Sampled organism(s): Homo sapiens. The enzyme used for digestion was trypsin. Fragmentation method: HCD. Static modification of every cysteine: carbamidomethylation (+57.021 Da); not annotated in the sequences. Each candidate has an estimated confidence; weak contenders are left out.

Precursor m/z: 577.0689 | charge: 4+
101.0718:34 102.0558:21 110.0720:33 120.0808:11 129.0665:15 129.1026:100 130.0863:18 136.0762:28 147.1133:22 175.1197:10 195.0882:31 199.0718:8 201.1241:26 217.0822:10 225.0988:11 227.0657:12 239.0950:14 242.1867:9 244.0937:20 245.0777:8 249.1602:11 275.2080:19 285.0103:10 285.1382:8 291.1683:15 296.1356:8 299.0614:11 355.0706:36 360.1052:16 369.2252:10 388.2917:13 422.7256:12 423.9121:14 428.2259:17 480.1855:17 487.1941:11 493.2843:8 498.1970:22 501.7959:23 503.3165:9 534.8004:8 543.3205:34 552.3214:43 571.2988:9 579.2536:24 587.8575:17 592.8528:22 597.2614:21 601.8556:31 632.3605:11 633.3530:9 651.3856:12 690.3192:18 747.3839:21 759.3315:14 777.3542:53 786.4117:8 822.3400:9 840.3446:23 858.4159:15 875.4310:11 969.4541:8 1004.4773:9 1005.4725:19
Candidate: KLHREPIQTVVEQDEDIKK - 0.99
Theoretical neutral mass: 2304.2438 Da
Cleavages seen: 12 of 18
Species: Homo sapiens
Observed mass: 2304.246 Da
What each peak is: 101.07 imm. Q | 102.06 imm. E | 110.07 imm. H | 129.10 y1-H2O | 130.09 y1-NH3 | 147.11 y1 | 242.19 b2 | 275.21 y2 | 360.11 internal DED | 388.29 y3 | 493.28 b8-NH3^2+ | 501.80 b8^2+ | 503.32 y4 | 543.32 b9-H2O^2+ | 552.32 b9^2+ | 592.85 b10-H2O^2+ | 601.86 b10^2+ | 632.36 y5 | 651.39 b11^2+ | 747.38 y6 | 858.42 y7-NH3 | 875.43 y7 | 1004.48 y8